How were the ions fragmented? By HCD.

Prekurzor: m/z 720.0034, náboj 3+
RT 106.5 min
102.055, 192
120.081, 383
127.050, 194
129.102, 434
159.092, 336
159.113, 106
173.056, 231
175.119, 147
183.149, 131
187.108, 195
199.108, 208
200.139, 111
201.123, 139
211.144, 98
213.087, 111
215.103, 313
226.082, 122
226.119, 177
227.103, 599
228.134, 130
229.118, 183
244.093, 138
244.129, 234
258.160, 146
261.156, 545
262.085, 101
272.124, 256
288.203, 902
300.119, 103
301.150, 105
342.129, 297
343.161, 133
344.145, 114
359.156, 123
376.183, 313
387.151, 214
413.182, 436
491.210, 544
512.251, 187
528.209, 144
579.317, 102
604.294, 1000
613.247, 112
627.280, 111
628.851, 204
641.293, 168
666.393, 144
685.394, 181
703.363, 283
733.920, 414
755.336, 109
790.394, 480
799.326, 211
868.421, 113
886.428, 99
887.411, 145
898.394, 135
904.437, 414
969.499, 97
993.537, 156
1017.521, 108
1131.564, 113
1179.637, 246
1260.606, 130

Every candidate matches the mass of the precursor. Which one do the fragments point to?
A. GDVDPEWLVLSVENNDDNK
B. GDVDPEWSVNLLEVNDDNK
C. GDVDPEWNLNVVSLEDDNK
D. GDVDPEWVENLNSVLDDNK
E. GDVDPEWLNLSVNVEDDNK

Answer D: GDVDPEWVENLNSVLDDNK. Matched b and y ions by option: 9 for A, 9 for B, 9 for C, 17 for D and 9 for E.

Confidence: very high
Labelled peaks: {"y2+": 261.156, "y3+": 376.183, "y4+": 491.210, "y5+": 604.294, "y6+": 703.363, "y7+": 790.394, "y8+": 904.437, "y9+": 1017.521, "y10+": 1131.564, "y11+": 1260.606, "y15++": 886.428, "b2+": 173.056, "b3+": 272.124, "b4+": 387.151, "b6+": 613.247, "b7+": 799.326, "b8+": 898.394, "y1-H2O+": 129.102, "y3-NH3+": 359.156, "y8-NH3+": 887.411, "a3+": 244.129, "int(SV-CO)": 159.113, "int(SV)": 187.108, "int(PE-CO)": 199.108, "int(NL-CO)": 200.139, "int(VE-CO)": 201.123, "int(DP)": 213.087, "int(DV)": 215.103, "int(EN-H2O)": 226.082, "int(PE)": 227.103, "int(NL)": 228.134, "int(VE)": 229.118, "int(EN)": 244.093, "int(NSV)": 301.150, "int(DPE)": 342.129, "int(VEN)": 343.161, "int(LDD)": 344.145, "int(PEW)": 413.182, "int(PEWV)": 512.251, "int(DPEW)": 528.209, "int(PEWVE)": 641.293, "int(PEWVEN)": 755.336, "E immonium": 102.055, "W immonium": 159.092}